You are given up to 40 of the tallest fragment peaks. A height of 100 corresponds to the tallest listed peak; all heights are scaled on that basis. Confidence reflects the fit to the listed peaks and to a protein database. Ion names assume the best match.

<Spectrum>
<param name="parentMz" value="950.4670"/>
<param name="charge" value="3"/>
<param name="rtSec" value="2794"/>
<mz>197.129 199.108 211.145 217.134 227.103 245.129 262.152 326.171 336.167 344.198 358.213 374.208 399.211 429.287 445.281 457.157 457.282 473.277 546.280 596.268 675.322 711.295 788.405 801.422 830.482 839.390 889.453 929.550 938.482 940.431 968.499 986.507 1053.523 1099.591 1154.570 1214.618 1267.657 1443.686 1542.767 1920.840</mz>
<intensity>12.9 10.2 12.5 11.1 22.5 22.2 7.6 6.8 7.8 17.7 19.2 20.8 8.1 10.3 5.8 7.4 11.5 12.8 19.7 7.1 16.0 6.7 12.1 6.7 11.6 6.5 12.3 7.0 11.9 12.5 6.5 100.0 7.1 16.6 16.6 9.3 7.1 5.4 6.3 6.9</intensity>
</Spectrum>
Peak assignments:
262.15,y2 +SR
399.21,y3 +H
546.28,y4 +F
675.32,y5 +E
788.41,y6 +L
889.45,y7 +T
986.51,y8 +P
1099.59,y9 +L
1214.62,y10 +D
1443.69,y12 +ND
1920.84,y16
197.13,b2 +VP
344.20,b3 +F
457.28,b4 +L
830.48,b7 +PLY
929.55,b8 +V
968.50,y8-H2O
429.29,a4
199.11,PT internal
211.15,LP internal
217.13,PF-CO internal
245.13,PF internal
326.17,DLP internal
358.21,PFL internal
374.21,PLY internal
473.28,PLYV internal
Putative peptide: VPFLPLYVTTC[Carbamidomethyl]DNDDLPTLEFHSR (confidence 99%)
Mods: carbamidomethylation on C11; Formula: C129H193N31O40S; Error: +1.7 ppm; Protein: Plasmepsin IV (PMIV, Q8IM16); Species: Plasmodium falciparum; Stretches of unproven order: V1-P2, P5-Y7, T9-D12, N13-D14, S23-R24

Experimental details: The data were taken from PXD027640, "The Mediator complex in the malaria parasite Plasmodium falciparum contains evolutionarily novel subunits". Source organism: Plasmodium falciparum 3D7. Experimental condition: strain: 3D7; genotype: PfMed31 HA-tagged; treatment: bait: PfMed31-HA. The digest was prepared with trypsin. For these measurements the instrument was Q Exactive.